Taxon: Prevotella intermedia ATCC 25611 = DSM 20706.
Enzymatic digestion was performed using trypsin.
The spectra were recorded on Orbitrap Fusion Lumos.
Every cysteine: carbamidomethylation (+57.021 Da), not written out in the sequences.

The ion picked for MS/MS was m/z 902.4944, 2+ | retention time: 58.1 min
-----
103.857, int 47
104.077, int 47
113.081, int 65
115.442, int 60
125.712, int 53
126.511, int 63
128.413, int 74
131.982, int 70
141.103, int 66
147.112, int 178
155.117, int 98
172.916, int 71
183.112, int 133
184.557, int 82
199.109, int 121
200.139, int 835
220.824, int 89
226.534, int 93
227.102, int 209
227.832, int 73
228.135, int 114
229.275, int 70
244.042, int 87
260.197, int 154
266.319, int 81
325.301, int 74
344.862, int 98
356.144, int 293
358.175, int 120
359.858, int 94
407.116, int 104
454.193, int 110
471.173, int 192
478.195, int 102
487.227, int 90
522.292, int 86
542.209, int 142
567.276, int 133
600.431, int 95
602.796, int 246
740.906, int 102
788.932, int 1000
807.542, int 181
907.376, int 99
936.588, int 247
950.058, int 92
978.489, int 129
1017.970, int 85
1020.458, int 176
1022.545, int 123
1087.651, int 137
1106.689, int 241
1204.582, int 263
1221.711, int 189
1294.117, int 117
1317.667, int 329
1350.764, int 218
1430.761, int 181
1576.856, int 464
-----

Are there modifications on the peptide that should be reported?
No modifications to list.

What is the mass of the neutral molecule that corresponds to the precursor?
1802.974 Da; that is (m/z − 1.00728) times 2.

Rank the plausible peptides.
1. NIPEEDAVEHLLALIK (99%)

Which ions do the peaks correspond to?
147.112 → y1
199.109 → int(PE-CO)
200.139 → a2
227.102 → int(PE)
228.135 → b2
260.197 → y2
356.144 → int(PEE)
471.173 → int(PEED)
542.209 → int(PEEDA)
788.932 → y14++
807.542 → y7
936.588 → y8
1106.689 → y10
1221.711 → y11
1350.764 → y12
1576.856 → y14